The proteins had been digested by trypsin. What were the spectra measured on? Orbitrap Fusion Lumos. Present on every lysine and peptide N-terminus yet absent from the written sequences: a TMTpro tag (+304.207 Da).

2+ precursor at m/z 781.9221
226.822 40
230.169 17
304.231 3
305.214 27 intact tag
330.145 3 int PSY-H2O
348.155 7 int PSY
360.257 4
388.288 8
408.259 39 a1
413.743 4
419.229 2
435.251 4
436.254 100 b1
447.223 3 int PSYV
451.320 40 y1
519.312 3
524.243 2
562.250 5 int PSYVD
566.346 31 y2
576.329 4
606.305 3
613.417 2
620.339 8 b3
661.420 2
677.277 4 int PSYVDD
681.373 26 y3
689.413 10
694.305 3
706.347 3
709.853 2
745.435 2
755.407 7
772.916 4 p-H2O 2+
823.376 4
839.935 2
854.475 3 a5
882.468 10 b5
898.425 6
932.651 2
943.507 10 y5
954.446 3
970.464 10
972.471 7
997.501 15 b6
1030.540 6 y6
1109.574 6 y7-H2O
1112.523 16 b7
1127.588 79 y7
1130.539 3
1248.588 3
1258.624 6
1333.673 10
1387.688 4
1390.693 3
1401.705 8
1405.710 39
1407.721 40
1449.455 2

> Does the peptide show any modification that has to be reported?
No reportable modification.

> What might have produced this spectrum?
MPSYVDDK
Match confidence: near certain

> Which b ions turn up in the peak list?
b1, b3, b5, b6 and b7.

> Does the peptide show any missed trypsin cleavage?
No missed sites.

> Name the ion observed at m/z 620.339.
The ion observed at m/z 620.339 is b3. It represents the first 3 residues (MPS), charge 1+.